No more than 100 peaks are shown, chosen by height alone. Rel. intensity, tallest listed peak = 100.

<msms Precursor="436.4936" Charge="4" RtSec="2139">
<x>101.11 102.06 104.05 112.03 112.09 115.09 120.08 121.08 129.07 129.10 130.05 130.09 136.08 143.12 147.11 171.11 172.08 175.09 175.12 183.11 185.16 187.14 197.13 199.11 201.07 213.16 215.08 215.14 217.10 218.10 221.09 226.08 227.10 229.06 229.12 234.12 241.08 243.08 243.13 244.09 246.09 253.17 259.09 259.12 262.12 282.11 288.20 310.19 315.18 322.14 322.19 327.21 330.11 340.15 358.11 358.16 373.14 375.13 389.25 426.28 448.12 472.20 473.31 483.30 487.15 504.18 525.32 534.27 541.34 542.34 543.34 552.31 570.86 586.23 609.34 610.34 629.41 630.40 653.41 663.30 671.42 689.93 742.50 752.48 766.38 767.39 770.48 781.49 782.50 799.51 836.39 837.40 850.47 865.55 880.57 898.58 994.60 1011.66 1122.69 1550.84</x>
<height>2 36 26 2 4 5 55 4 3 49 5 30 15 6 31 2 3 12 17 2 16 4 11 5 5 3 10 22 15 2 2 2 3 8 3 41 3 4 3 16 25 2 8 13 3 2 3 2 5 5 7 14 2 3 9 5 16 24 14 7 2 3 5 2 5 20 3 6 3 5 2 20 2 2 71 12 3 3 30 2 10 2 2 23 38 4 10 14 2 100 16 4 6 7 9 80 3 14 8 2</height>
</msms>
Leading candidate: MNEEVEIVGIRPTKK, 99%
Precursor error: +3.2 ppm
Intensity explained: 44%
Bond coverage: 10 of 14
Precursor neutral mass: 1741.945 Da
Order not shown by the fragments: M1-N2, G9-I10, P12-K14
Interpreted peaks:
ion	m/z
y7	799.51
y8	898.58
y1-H2O	129.10
imm E	102.06
y1	147.11
y1-NH3	130.09
imm M	104.05
b2	246.09
b3	375.13
b4	504.18
NEE internal	373.14
y9	1011.66
b3-NH3	358.11
y8-H2O	880.57
b2-NH3	229.06
y10-H2O	1122.69
VGIR internal	426.28
b4-NH3	487.15
y4	473.31
EEV internal	358.16
imm R-NH3	112.09
y5	629.41
NEEV internal	472.20
EEV-H2O internal	340.15
RPTK internal	483.30
y10^2	570.86
imm K	101.11

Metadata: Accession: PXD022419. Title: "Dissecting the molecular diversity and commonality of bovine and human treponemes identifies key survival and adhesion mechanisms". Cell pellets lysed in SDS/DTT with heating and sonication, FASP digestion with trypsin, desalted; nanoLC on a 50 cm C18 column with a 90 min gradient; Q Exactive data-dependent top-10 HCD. Recorded for this sample: organism: Treponema pedis; material: cell pellet. Digested with trypsin. Which instrument? Q Exactive.